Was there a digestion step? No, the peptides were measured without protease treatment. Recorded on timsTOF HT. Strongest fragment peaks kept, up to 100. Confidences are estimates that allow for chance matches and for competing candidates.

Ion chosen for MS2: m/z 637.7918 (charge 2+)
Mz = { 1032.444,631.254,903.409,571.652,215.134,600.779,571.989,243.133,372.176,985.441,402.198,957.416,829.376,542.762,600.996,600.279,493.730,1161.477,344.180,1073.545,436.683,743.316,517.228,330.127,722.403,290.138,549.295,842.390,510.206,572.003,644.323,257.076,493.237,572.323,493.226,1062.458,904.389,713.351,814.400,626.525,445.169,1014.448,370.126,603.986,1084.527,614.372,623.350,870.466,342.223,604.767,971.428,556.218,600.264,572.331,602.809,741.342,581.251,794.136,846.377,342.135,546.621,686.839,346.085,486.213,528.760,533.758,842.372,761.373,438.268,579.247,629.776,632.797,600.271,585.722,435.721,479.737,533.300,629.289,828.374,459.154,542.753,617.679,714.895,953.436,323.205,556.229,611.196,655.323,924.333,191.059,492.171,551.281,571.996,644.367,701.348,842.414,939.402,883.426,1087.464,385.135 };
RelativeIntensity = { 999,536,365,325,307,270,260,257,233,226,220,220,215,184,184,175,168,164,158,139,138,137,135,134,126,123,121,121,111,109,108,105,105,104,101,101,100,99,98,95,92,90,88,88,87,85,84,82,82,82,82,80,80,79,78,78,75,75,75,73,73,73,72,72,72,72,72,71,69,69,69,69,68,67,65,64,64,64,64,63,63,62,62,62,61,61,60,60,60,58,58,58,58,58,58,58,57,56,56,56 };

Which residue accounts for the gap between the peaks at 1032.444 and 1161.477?
The match is glutamate (E): gap 129.033, residue mass 129.043.

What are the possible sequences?
- IEEGSKPEDVDG, very high

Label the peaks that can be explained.
243.133 b2, 290.138 y3, 330.127 internal DVD, 344.180 a3, 372.176 b3, 402.198 internal EGSK, 435.721 b8++, 493.226 b9++, 533.758 b10-H2O++, 542.762 b10++, 581.251 y11++, 600.279 b11++, 629.289 p-NH3++, 631.254 y6, 644.323 b6, 741.342 y7-H2O, 828.374 y8-H2O, 846.377 y8, 903.409 y9, 985.441 b9, 1014.448 y10-H2O, 1032.444 y10, 1084.527 b10, 1161.477 y11

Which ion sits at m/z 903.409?
The peak at m/z 903.409 is the ion y9, which here means the last 9 residues (GSKPEDVDG), charge 1+.

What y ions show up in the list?
y3, y6, y8, y9, y10 and y11.

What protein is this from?
Peroxisomal bifunctional enzyme (Ehhadh, Q9DBM2), residues 491 to 502.